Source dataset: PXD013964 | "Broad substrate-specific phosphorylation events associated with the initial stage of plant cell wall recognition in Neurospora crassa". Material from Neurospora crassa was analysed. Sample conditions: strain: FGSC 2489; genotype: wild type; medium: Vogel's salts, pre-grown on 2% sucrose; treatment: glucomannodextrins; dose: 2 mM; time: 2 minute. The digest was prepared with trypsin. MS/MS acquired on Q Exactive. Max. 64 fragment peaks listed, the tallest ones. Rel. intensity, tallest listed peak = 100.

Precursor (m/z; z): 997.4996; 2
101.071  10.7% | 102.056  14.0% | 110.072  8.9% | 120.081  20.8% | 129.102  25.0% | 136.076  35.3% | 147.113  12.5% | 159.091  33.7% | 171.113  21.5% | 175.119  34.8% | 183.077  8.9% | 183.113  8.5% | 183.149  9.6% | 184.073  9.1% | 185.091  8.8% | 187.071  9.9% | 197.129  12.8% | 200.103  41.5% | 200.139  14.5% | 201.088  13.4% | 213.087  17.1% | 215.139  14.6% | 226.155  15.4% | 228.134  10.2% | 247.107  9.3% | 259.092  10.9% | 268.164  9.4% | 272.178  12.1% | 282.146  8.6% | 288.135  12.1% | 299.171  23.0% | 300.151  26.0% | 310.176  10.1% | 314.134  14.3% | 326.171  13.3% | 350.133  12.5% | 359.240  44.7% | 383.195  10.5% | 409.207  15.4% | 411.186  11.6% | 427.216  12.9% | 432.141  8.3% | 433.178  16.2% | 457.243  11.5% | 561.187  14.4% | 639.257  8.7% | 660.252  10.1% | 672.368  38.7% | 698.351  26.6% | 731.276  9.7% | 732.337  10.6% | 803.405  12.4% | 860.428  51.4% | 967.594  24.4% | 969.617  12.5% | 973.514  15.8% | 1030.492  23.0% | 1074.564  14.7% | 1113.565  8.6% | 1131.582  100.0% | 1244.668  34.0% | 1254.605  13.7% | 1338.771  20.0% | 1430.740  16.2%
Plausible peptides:
1. LGEYTWIGTLGMPTDALR, probability 0.90
Formula: C90H140N22O27S
Share of listed intensity explained: 50%
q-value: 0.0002
Organism: Neurospora crassa
Precursor neutral mass: 1992.985 Da
Residues the ladder does not order: L1-G2, E3-T5, P13-D15, A16-L17
Marked peaks: 102.056: E immonium | 136.076: Y immonium | 159.091: W immonium | 171.113: b(2) | 175.119: y(1) | 187.071: internal-GE | 197.129: internal-TL-H2O | 215.139: internal-TL | 282.146: b(3)-H2O | 288.135: internal-TW | 314.134: internal-PTD | 350.133: internal-GEY | 359.240: y(3) | 457.243: y(4)-NH3 | 672.368: y(6) | 732.337: b(6)-H2O | 803.405: y(7) | 860.428: y(8) | 973.514: y(9) | 1074.564: y(10) | 1113.565: y(11)-H2O | 1131.582: y(11) | 1244.668: y(12) | 1430.740: y(13)